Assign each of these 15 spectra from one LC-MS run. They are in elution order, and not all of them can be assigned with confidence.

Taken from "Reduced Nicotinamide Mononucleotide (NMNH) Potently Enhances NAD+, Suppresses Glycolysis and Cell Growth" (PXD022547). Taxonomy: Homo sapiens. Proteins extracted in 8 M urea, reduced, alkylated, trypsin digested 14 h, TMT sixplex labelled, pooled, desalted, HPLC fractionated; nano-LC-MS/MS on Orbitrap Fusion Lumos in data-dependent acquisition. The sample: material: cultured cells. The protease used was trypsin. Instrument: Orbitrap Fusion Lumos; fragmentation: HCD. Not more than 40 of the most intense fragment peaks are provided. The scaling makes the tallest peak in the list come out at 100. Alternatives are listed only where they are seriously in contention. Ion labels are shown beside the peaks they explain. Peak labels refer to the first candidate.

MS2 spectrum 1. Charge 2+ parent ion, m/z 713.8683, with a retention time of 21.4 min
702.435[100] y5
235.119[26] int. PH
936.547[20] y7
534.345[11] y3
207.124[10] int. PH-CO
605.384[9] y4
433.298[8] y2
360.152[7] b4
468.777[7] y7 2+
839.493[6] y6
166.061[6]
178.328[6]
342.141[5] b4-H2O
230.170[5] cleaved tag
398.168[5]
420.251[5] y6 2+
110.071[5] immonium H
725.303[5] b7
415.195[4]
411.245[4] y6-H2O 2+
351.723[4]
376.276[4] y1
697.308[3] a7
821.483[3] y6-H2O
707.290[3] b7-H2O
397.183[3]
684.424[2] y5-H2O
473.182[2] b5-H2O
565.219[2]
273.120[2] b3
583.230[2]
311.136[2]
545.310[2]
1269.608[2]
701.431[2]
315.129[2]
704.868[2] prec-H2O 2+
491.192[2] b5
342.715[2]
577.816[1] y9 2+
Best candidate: TGNSMPHPATGK[+229.1629] [firm, 99%]
Precursor error: -1.2 ppm
Bond coverage: 9 of 11
Protein's organism: Homo sapiens
Observed mass: 1425.722 Da

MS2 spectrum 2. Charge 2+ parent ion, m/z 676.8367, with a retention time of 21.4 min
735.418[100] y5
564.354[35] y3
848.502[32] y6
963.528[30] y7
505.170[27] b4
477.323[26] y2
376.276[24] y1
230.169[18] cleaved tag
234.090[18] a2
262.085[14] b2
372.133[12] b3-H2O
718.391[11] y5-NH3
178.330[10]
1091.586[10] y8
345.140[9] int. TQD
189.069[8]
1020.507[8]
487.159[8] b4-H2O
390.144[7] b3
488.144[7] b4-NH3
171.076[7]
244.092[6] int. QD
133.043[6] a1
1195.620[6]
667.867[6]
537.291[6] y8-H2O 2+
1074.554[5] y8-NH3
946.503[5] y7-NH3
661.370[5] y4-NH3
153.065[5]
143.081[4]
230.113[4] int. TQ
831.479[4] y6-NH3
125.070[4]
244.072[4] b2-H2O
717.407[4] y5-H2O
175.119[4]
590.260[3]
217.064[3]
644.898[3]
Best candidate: C[+57.0215]TQDLGNSTK[+229.1629] [firm, 99%]
Precursor error: -1.2 ppm
Bond coverage: 7 of 9
Protein's organism: Homo sapiens
Observed mass: 1351.659 Da

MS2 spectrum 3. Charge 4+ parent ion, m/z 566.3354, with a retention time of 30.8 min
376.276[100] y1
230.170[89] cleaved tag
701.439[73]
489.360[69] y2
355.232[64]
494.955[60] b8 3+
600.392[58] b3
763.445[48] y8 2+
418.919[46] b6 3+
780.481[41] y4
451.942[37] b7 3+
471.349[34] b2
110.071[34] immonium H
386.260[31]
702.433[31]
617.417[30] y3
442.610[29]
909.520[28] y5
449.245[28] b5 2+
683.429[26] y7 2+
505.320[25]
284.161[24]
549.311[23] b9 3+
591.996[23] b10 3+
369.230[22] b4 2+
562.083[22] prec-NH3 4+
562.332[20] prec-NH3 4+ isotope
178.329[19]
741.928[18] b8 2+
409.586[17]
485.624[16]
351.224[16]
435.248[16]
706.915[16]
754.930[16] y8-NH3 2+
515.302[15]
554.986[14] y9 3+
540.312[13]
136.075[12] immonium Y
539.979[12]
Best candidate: LK[+229.1629]EHC[+57.0215]K[+229.1629]VEYQIK[+229.1629] [firm, 99%]
Precursor error: -2.2 ppm
Bond coverage: 10 of 11
Protein's organism: Homo sapiens
Observed mass: 2261.312 Da

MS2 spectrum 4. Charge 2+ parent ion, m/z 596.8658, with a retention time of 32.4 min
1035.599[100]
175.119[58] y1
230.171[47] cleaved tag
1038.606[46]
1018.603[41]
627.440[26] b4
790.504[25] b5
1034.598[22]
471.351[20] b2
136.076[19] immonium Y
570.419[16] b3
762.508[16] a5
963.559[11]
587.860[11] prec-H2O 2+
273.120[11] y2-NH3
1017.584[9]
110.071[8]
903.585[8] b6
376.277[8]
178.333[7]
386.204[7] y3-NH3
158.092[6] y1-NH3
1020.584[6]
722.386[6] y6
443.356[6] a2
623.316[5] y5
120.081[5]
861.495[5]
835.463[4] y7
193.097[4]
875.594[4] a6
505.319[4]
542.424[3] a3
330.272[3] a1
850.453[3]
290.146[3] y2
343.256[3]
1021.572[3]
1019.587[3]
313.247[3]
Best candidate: K[+229.1629]LVGYLDR [fair, 80%] or [+229.1629]-KLVGYLDR [speculative, 15%]
The site of the modification is ambiguous.
Protein's organism: Homo sapiens
Observed mass: 1191.717 Da

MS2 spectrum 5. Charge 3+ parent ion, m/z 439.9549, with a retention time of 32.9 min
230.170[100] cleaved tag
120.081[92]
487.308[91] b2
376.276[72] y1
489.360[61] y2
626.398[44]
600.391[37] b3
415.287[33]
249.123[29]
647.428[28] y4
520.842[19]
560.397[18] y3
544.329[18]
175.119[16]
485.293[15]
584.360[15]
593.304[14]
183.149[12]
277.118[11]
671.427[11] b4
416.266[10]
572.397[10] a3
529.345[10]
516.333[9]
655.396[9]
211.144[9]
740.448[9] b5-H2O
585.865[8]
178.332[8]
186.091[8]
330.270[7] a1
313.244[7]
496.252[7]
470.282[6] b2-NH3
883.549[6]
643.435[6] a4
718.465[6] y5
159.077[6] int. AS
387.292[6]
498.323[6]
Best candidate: K[+229.1629]ELASALK[+229.1629] [fair, 80%] or [+229.1629]-KELASALK[+229.1629] [speculative, 15%]
The site of the modification is ambiguous.
Observed mass: 1316.843 Da

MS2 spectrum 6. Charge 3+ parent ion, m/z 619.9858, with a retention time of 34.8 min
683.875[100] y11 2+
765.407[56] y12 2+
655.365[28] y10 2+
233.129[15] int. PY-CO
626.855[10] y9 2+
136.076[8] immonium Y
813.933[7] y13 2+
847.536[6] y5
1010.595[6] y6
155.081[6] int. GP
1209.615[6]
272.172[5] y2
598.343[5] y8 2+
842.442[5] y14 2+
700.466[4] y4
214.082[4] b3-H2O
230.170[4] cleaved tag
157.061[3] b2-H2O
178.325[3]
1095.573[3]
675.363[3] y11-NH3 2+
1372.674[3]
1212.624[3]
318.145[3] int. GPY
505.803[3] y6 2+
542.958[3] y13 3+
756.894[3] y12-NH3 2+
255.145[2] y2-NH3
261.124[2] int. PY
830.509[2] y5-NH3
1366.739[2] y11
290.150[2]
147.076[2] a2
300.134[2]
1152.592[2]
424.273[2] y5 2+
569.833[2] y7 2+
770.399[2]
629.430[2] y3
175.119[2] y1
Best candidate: SSGPYGGGGQYFAK[+229.1629]PR [firm, 99%]
Precursor error: -0.9 ppm
Bond coverage: 14 of 15
Protein's organism: Homo sapiens
Observed mass: 1856.936 Da

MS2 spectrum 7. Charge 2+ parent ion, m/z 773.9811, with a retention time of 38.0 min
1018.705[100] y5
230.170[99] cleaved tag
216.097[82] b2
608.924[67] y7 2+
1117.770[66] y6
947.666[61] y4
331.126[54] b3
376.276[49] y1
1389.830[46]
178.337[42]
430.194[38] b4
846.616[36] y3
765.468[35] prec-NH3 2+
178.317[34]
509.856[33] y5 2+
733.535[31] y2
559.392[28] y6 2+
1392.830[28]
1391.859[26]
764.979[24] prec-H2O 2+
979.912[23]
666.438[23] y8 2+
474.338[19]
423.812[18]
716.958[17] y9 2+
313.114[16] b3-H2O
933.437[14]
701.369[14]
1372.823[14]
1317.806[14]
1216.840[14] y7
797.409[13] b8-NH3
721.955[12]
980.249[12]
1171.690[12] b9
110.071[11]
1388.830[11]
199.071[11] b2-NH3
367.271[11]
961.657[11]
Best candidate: NTDVVATLK[+229.1629]K[+229.1629] [firm, 99%]
Precursor error: -1.3 ppm
Bond coverage: 9 of 9
Protein's organism: Homo sapiens
Observed mass: 1545.948 Da

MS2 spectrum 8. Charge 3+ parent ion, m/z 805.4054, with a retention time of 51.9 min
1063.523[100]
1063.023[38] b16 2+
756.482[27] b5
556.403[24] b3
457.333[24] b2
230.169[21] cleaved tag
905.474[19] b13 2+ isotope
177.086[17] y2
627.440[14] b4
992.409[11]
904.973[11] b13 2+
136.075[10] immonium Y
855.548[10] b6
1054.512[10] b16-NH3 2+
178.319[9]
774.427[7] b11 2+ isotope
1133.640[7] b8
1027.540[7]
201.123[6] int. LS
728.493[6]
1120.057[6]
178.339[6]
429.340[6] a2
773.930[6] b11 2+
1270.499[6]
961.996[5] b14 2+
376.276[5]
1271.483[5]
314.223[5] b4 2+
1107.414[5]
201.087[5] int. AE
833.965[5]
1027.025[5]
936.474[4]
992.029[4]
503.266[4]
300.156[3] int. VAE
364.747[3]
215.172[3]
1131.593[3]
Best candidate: K[+229.1629]VVAEVYDQERFDNSDLSA [fair, 70%] or [+229.1629]-KVVAEVYDQERFDNSDLSA [speculative, 25%]
The site of the modification is ambiguous.
Protein's organism: Homo sapiens
Observed mass: 2413.194 Da

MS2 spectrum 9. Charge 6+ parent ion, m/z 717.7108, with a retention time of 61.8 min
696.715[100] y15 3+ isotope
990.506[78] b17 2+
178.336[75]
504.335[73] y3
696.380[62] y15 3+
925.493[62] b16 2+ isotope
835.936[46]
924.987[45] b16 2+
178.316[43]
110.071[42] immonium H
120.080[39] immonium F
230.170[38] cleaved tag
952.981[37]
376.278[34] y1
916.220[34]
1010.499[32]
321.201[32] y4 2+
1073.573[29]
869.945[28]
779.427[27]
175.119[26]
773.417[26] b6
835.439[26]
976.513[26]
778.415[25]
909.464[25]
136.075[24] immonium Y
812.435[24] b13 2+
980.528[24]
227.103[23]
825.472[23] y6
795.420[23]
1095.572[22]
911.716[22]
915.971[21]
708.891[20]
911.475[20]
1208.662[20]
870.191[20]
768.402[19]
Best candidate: [+229.1629]-MVAGANFYIVGRDPAGMPHPETGK[+229.1629]DLYEPSHGAK[+229.1629] at M+1 [good, 90%]
Bond coverage: 9 of 33
Protein's organism: Homo sapiens
Observed mass: 4300.221 Da (M+1 peak)

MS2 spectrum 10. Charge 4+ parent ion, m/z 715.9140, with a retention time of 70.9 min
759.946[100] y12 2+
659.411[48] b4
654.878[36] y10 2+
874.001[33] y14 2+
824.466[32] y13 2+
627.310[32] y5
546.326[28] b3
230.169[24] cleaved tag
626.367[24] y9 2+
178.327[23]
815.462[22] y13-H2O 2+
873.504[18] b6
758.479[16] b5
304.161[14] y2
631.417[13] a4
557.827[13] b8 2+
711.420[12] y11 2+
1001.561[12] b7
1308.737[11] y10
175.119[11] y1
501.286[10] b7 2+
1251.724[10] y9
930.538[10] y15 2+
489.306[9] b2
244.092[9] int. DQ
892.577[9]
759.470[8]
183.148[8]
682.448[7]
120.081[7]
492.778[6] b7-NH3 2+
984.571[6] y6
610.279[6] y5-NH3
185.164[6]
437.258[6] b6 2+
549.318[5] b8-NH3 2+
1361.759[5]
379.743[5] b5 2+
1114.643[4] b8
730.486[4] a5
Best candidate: K[+229.1629]MGLVDQLVEPLGPGLK[+229.1629]PPEER [firm, 99%]
Precursor error: -1.0 ppm
Bond coverage: 16 of 21
Protein's organism: Homo sapiens
Observed mass: 2859.627 Da

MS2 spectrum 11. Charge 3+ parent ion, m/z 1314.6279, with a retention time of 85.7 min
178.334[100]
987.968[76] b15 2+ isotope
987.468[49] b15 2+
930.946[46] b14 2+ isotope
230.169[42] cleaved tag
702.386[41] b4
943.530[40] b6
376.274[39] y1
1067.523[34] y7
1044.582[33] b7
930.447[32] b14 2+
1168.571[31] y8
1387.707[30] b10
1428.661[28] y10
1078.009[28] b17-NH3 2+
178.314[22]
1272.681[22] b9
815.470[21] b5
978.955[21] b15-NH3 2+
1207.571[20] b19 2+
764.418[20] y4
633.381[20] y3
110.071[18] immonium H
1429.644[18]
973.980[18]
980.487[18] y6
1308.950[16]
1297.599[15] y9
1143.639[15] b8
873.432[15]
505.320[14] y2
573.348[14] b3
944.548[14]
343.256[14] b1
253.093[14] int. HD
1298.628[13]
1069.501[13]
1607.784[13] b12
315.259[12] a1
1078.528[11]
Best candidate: [+229.1629]-LTEELQTVEN[+0.9840]GYHDNPTLEVMETSSEMQEK[+229.1629] at M+1 [good, 90%]
Bond coverage: 22 of 29
Protein's organism: Homo sapiens
Observed mass: 3940.862 Da (M+1 peak)

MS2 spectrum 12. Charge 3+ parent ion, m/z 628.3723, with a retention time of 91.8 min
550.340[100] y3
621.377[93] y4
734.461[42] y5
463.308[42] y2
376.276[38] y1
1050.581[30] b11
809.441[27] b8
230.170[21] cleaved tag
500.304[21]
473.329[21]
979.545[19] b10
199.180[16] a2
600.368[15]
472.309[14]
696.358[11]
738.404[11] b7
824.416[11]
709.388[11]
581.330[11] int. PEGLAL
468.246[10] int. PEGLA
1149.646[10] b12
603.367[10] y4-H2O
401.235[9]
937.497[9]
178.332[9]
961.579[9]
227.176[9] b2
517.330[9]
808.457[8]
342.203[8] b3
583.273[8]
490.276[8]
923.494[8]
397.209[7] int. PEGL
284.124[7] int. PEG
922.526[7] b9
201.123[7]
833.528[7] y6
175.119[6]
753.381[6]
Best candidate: ILDPEGLALGAVIASSK[+229.1629] [firm, 99%]
Precursor error: -1.5 ppm
Bond coverage: 12 of 16
Protein's organism: Homo sapiens
Observed mass: 1882.095 Da

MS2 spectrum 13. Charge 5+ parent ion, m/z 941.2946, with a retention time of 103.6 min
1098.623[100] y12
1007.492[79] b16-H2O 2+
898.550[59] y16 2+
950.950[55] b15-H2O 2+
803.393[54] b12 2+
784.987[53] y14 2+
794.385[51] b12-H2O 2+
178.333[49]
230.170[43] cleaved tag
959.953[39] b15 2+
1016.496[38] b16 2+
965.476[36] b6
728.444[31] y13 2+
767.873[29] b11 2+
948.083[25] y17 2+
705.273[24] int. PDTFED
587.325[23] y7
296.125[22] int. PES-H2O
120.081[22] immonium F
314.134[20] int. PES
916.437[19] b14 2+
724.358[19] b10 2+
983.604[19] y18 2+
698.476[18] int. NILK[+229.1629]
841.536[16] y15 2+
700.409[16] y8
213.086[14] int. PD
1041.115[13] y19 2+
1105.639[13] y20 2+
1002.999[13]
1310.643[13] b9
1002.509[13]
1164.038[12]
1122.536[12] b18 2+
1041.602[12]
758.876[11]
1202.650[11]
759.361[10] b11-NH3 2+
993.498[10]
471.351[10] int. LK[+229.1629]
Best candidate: [+229.1629]-IDSYQEPFTHSAPESIPDTFEDAVNILK[+229.1629]PSTIIGVAGAGR at M+1 [firm, 99%]
Bond coverage: 20 of 39
Protein's organism: Homo sapiens
Observed mass: 4701.437 Da (M+1 peak)

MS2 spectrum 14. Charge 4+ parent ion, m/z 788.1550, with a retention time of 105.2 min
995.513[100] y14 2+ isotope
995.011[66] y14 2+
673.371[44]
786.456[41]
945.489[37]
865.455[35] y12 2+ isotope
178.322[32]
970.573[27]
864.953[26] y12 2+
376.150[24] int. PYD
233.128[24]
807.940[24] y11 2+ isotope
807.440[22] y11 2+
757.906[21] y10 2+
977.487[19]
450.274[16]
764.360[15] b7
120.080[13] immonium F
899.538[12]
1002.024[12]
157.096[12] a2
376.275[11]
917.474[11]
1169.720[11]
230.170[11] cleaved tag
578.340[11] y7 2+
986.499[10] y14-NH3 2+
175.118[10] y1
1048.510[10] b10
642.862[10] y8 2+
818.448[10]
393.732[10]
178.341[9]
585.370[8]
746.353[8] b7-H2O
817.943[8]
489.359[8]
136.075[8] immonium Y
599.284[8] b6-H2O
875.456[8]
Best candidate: SPPYTAFLGNLPYDVTEESIK[+229.1629]EFFR [good, 90%]
Precursor error: -1.6 ppm
Bond coverage: 9 of 24
Protein's organism: Homo sapiens
Observed mass: 3148.591 Da

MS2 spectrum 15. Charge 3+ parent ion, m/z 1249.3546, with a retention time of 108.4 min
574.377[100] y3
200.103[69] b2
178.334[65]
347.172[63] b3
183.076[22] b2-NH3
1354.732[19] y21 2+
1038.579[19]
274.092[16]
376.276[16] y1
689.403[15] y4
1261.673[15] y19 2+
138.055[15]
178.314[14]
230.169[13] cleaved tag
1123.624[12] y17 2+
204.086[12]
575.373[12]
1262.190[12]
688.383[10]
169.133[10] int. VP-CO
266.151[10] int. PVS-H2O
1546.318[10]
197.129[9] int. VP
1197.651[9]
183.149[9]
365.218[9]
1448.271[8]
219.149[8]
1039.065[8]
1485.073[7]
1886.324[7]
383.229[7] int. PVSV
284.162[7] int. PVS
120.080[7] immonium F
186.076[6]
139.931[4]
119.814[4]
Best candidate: AQFVPLPVSVSVEFAVAATDC[+57.0215]IAK[+229.1629]EVVDPTK[+229.1629] [good, 90%]
Precursor error: +0.1 ppm
Bond coverage: 8 of 30
Protein's organism: Bos taurus
Observed mass: 3745.042 Da